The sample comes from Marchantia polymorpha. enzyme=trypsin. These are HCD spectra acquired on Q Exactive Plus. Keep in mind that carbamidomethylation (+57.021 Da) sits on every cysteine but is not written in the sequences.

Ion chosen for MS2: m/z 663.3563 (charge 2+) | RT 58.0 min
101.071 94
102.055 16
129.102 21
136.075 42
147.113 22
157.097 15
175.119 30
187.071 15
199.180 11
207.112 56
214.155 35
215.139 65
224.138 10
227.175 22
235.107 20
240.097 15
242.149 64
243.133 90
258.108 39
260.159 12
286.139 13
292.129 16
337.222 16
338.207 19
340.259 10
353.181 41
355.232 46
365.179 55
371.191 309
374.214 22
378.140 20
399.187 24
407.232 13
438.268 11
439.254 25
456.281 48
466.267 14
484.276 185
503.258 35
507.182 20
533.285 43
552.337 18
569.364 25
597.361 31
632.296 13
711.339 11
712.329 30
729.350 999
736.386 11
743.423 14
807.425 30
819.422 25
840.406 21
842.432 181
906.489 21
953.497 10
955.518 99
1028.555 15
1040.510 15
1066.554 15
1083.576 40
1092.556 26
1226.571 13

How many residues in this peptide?
It has 11 residues.

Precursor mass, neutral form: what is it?
1324.698 Da = 2 × (m/z − 1.00728).

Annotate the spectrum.
Q immonium 101.071
E immonium 102.055
y1 175.119
internal LI-CO 199.180
internal QL-CO 214.155
a2 215.139
internal LI 227.175
internal EQ-H2O 240.097
internal QL 242.149
b2 243.133
internal EQ 258.108
b3-H2O 353.181
internal QLI 355.232
y6++ 365.179
b3 371.191
y3 374.214
a4 456.281
b4-H2O 466.267
b4 484.276
y4 503.258
y9-H2O++ 533.285
a5 569.364
b5 597.361
y5 632.296
y6-H2O 711.339
y6-NH3 712.329
y6 729.350
y7 842.432
y8 955.518
y9-NH3 1066.554
y9 1083.576

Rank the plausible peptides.
LEQLIPEEQAR
Estimated confidence: high, 99%
Next best: n/a
Likely co-fragmented peptide: AYGEVAETVIM(ox)K (2+, m/z 663.83): y1 147.113, b2 235.107, b3 292.129, y3 407.232, y6 736.386, y7 807.425, y8 906.489, y10 1092.556